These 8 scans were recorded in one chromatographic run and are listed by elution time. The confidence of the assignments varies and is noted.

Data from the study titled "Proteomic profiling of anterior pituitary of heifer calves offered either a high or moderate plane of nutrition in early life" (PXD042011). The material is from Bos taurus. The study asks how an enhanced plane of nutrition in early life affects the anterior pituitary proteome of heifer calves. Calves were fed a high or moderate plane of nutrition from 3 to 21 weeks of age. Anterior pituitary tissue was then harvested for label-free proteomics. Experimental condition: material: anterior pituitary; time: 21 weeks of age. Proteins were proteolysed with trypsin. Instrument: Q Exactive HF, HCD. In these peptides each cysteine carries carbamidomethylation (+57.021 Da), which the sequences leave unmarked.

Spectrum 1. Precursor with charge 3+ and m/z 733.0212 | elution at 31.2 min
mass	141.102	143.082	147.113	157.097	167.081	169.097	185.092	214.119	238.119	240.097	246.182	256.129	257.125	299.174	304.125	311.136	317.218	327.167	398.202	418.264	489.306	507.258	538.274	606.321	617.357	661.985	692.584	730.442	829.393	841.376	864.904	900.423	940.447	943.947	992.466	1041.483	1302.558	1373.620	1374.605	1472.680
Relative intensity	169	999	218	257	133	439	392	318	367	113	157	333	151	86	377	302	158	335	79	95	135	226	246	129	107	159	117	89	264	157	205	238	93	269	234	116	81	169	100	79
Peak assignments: {"147.113": "y(1)", "246.182": "y(2)", "317.218": "y(3)", "418.264": "y(4)", "489.306": "y(5)", "617.357": "y(6)", "730.442": "y(7)", "1373.620": "y(12)", "1472.680": "y(13)", "829.393": "y(15)²⁺", "864.904": "y(16)²⁺", "900.423": "y(17)²⁺", "943.947": "y(18)²⁺", "992.466": "y(19)²⁺", "661.985": "y(19)³⁺", "143.082": "b(2)", "214.119": "b(3)", "398.202": "b(5)", "141.102": "AP-CO internal", "157.097": "PS-CO internal", "167.081": "PS-H2O internal", "169.097": "AP internal", "185.092": "PS internal", "238.119": "APS-H2O internal", "256.129": "APS internal", "257.125": "AGQ internal", "327.167": "AAPS internal"}
Rank 1: AAAPSAAGQVACDHCLQATAVK, probability 0.99
Formula: C90H149N29O31S2 | Source protein: E3 ubiquitin/ISG15 ligase TRIM25 (TRIM25, A6QLA8) | Protein's organism: Bos taurus

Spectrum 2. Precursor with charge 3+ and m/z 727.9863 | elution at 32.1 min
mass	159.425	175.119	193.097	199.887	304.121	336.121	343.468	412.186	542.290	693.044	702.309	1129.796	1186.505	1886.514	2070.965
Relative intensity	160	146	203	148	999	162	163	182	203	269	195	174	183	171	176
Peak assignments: {"175.119": "y(1)", "542.290": "y(4)", "702.309": "y(5)", "336.121": "b(3)", "193.097": "a(2)"}
Rank 1: YGDGEFTVQSTTGHCVHMR, probability 0.60

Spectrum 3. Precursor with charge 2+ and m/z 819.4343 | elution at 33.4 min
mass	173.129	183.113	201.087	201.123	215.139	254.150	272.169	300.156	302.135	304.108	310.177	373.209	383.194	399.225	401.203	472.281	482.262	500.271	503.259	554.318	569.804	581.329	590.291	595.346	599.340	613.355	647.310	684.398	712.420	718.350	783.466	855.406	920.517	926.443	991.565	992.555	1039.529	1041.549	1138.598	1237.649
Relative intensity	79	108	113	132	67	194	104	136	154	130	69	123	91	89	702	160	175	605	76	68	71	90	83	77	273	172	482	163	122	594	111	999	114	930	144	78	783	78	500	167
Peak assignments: {"272.169": "y(2)", "503.259": "y(5)", "590.291": "y(6)", "647.310": "y(7)", "718.350": "y(8)", "855.406": "y(9)", "926.443": "y(10)", "1039.529": "y(11)", "1138.598": "y(12)", "569.804": "y(12)²⁺", "1237.649": "y(13)", "201.123": "b(2)", "401.203": "b(4)", "500.271": "b(5)", "599.340": "b(6)", "712.420": "b(7)", "783.466": "b(8)", "920.517": "b(9)", "991.565": "b(10)", "183.113": "b(2)-H2O", "254.150": "b(3)-H2O", "383.194": "b(4)-H2O", "482.262": "b(5)-H2O", "581.329": "b(6)-H2O", "173.129": "a(2)", "373.209": "a(4)", "201.087": "AE internal", "300.156": "AEV internal", "302.135": "TAE internal", "399.225": "AEVV internal"}
Rank 1: VTAEVVLAHAGSGSSPR, probability 0.99
Formula: C69H116N22O24 | Source protein: Dolichyl-diphosphooligosaccharide--protein glycosyltransferase subunit 1 (RPN1, A0AAA9TFB6) | Protein's organism: Bos taurus

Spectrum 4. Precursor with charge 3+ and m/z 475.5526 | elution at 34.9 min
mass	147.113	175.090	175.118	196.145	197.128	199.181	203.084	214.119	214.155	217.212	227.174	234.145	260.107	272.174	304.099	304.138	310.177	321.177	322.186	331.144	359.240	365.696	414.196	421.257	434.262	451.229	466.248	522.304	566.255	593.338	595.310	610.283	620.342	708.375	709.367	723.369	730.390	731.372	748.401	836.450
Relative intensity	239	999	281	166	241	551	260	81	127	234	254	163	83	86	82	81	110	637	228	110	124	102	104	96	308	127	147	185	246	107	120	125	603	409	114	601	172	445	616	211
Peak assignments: {"175.118": "y(1)", "322.186": "y(2)", "451.229": "y(3)", "566.255": "y(4)"}
Rank 1: ATVHTDSFDEFR, probability 0.90
Formula: C62H89N17O22

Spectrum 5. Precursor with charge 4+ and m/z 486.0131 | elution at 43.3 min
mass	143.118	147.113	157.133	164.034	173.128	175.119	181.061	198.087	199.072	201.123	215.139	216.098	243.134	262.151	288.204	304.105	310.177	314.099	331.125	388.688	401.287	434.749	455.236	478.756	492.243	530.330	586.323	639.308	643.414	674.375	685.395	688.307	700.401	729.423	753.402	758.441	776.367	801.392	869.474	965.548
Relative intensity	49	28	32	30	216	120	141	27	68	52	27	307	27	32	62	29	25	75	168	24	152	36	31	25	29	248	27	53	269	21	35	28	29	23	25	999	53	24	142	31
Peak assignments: {"175.119": "y(1)", "262.151": "y(2)", "492.243": "y(4)", "639.308": "y(5)", "776.367": "y(6)", "388.688": "y(6)²⁺", "201.123": "b(2)", "173.128": "a(2)"}
Rank 1: SIAVTRPNNLVHFTESR, probability 0.90
Formula: C84H137N27O26 | Source protein: Ubiquitin protein ligase E3 component n-recognin 4 (UBR4, A0AAA9TU63) | Protein's organism: Bos taurus

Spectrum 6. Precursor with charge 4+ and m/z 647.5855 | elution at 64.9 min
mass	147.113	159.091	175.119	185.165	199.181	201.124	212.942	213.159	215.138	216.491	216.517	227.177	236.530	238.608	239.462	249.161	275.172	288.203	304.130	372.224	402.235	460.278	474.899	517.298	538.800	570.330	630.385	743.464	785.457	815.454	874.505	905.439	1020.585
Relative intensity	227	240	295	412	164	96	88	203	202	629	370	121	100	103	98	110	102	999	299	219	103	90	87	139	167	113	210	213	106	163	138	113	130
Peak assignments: {"147.113": "y(1)", "275.172": "y(2)", "517.298": "y(4)", "630.385": "y(5)", "743.464": "y(6)", "874.505": "y(7)", "213.159": "b(2)", "185.165": "a(2)", "159.091": "immonium W"}
Rank 1: VIETNRENDKQEAWMLIELQK, probability 0.90
Formula: C112H183N31O37S | Source protein: Desmoplakin (DSP, E1BKT9) | Protein's organism: Bos taurus

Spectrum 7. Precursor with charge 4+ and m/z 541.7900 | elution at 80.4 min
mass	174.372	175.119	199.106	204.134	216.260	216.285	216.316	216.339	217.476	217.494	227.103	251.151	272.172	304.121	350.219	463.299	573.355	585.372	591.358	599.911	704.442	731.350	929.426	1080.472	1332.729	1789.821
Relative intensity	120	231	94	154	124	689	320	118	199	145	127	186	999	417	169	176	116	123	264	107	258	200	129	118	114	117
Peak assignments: {"204.134": "y(2)", "251.151": "b(2)", "350.219": "b(3)", "463.299": "b(4)", "591.358": "b(5)", "704.442": "b(6)", "573.355": "b(5)-H2O"}
Rank 1: IHVLQILGQSFHLTEEDGK, probability 0.90
Formula: C97H154N26O30 | Source protein: NBAS subunit of NRZ tethering complex (NBAS, A0A3Q1MF39) | Protein's organism: Bos taurus

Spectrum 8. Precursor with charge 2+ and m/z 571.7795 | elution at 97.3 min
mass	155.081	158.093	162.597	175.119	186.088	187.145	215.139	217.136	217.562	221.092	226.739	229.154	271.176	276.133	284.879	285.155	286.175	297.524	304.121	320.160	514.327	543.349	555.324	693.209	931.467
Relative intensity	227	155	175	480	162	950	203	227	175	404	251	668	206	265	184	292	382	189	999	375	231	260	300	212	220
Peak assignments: {"229.154": "y(2)", "286.175": "y(3)", "221.092": "b(2)", "320.160": "b(3)"}
Rank 1: YGVFQFDGPL, probability 0.90
Formula: C56H75N11O15 | Source protein: Damage-control phosphatase ARMT1 (ARMT1, A3KMX8) | Protein's organism: Bos taurus